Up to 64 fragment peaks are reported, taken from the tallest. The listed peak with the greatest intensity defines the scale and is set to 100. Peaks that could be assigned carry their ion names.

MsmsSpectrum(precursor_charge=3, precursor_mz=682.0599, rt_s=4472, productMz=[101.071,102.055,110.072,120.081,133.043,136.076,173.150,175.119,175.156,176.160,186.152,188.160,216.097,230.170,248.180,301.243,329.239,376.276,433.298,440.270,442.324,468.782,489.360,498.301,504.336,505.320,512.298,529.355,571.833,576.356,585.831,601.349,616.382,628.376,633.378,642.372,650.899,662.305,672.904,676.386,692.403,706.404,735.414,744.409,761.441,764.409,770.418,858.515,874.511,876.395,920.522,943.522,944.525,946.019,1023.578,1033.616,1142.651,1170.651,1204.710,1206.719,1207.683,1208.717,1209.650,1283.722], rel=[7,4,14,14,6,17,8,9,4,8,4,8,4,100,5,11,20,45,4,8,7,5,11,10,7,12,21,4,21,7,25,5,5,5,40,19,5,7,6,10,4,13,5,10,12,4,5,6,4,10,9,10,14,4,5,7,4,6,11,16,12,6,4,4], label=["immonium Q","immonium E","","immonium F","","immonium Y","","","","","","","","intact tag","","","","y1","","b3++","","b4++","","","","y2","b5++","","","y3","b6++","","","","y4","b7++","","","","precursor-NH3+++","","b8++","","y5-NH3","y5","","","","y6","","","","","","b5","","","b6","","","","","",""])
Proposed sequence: [+229.1629]-K[+229.1629]YEGSFLQGAEK[+229.1629]
Est. probability: 99%
Modified residues: a TMT 6/10/11-plex tag on the N-terminus, a TMT 6/10/11-plex tag on K1 and a TMT 6/10/11-plex tag on K12; Calculated monoisotopic mass: 2043.1609 Da; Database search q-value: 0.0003; Stretches of unproven order: K1-E3

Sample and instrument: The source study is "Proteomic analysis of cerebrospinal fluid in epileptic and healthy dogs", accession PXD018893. The sample under study is from Canis lupus familiaris. Sample details: material: cerebrospinal fluid. Proteins were subjected to digestion with trypsin. Spectrometer: Q Exactive Plus.